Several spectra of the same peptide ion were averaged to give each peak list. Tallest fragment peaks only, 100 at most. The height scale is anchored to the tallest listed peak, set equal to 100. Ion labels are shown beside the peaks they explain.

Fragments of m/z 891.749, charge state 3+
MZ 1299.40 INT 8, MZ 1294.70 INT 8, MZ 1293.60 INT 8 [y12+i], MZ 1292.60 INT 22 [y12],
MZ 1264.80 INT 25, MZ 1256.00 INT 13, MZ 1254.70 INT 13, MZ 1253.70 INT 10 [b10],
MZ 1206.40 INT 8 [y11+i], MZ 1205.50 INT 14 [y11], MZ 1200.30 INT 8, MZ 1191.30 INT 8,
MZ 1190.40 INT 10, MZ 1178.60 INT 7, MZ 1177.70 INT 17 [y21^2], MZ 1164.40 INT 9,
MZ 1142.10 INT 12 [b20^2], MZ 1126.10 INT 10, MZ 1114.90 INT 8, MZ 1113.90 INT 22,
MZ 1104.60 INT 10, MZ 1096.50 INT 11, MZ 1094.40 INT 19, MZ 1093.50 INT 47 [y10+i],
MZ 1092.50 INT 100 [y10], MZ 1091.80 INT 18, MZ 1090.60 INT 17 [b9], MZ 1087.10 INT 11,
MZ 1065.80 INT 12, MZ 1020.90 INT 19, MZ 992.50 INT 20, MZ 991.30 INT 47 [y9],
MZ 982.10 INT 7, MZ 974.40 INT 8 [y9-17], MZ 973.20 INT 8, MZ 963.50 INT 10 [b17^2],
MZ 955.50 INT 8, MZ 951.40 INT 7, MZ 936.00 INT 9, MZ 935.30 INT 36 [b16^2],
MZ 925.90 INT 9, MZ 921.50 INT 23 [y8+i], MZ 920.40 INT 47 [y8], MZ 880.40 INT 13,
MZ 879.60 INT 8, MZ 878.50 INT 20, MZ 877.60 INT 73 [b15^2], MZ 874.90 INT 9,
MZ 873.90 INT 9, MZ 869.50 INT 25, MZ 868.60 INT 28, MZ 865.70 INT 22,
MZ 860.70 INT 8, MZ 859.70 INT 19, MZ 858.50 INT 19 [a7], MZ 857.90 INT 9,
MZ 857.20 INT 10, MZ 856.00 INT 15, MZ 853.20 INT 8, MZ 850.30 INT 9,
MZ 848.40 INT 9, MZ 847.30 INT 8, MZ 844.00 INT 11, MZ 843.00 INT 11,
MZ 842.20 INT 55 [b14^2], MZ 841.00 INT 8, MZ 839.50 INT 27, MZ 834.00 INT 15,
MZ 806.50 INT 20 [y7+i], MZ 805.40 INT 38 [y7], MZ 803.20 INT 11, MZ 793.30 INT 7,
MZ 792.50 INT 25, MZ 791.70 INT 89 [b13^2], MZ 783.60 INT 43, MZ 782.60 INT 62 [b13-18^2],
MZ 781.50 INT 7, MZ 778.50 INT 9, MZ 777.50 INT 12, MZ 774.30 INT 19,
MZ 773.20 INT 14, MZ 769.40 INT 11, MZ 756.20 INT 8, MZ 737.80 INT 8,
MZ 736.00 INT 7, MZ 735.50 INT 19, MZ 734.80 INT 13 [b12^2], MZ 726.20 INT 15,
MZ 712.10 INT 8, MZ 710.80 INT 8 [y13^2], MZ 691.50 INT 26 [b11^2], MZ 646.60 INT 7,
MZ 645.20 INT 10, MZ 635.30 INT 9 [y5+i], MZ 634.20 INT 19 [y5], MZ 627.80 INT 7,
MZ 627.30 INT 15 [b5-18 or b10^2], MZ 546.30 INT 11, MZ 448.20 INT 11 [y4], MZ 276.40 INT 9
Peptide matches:
1. YRPNNQIGFYQSITADGNWGDEK, probability 99%
Calculated mass: 2672.2255 Da | Intensity explained: 50% | Bond coverage: 13 of 22

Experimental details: Sample source (organism): Escherichia coli. Fragment ions were generated by CID. Fragment m/z values are accurate only to about 0.5.